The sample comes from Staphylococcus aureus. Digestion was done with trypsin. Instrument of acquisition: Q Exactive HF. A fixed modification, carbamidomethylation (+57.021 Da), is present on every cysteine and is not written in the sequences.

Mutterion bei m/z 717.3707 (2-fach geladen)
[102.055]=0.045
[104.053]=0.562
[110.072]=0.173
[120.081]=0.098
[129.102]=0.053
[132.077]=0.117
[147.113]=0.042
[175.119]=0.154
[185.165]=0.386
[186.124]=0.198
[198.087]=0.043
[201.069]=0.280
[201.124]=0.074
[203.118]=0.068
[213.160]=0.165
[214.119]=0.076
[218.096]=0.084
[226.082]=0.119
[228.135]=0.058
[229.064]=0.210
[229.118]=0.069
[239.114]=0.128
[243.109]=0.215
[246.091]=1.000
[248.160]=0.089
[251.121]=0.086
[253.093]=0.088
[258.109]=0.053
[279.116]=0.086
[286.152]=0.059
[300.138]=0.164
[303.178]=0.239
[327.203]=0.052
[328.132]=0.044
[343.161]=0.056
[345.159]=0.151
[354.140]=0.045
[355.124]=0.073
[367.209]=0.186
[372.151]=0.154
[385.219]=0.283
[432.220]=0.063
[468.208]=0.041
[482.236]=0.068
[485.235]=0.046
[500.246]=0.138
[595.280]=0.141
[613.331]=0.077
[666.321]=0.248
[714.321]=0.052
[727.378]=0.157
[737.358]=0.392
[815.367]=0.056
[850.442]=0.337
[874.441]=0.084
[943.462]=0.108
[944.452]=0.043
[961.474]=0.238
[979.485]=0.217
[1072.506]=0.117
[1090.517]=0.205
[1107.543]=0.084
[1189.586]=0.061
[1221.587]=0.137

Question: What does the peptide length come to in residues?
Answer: It contains 12 residues.

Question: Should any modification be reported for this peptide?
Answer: No, none.

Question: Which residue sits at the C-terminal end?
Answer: R = arginine.

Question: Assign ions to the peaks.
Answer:
102.055 imm E
175.119 y1
185.165 a2
213.160 b2
286.152 y2-NH3
303.178 y2
327.203 b3
354.140 internal NQE-H2O
372.151 internal NQE
432.220 y3
485.235 internal INQE
595.280 y4
666.321 y5
737.358 y6
850.442 y7
961.474 y8-H2O
979.485 y8
1090.517 y9-NH3
1107.543 y9
1221.587 y10

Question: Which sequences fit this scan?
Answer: {"VINQELAAYEQR": "99%"}
Probable second peptide in the scan: MNVESFNLDHTK, charge 2, m/z 717.84; its peaks: y1 147.113, b2 246.091, y2 248.160, b3 345.159, y3 385.219, y4 500.246, y5 613.331, y6 727.378, y7 874.441, y10 1189.586